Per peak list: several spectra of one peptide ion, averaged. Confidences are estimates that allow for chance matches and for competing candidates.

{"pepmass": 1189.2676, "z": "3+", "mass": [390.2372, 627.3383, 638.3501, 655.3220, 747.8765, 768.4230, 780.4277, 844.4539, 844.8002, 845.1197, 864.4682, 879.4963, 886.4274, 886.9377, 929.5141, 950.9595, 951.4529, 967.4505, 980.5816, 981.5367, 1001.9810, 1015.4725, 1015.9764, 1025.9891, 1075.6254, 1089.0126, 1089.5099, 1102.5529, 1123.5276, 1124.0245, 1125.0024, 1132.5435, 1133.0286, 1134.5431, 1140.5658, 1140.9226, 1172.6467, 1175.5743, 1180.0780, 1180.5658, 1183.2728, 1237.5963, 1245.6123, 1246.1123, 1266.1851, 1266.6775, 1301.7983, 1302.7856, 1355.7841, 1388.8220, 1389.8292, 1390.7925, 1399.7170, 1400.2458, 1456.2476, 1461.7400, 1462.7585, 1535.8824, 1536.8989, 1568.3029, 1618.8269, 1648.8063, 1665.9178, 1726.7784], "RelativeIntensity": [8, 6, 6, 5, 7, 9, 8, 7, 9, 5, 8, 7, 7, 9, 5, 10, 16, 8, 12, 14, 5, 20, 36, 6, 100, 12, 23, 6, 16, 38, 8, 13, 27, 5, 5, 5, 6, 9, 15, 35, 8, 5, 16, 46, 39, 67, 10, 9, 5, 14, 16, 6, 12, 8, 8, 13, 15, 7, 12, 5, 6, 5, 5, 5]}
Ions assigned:
390.24  y3
780.43  y6
879.50  y7
1075.63  y9
1301.80  y11
1388.82  y12
1535.88  y13
1399.72  y24^2
1456.25  y25^2
1568.30  y27^2
1618.83  y28^2
655.32  b6
768.42  b7
981.54  b9
747.88  b14^2
886.94  b16^2
951.45  b17^2
1015.98  b18^2
1089.51  b19^2
1133.03  b20^2
1246.11  b22^2
1124.02  b20-H2O^2
1180.57  b21-H2O^2
1237.60  b22-NH3^2
627.34  a6
1183.27  prec-H2O^3
1302.79  y11+i
1389.83  y12+i
1536.90  y13+i
Assignment: VMVTSHLGRPTEGEYN[Deamidated]EEFSLLPVVNYLKDK (0.99)
Modifications: deamidation on N16; Formula: C160H249N39O51S; Calculated monoisotopic mass: 3564.7810 Da; Matched intensity: 56%; Source protein: Phosphoglycerate kinase (pgk, P0A799); Protein positions: 54-84; Residues the ladder does not order: V1-V3, S5-H6, G8-R9, P10-E14, Y15-N16, P23-V24, N26-L28, K29-K31

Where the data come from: The specimen is from Escherichia coli. Which fragmentation method? HCD.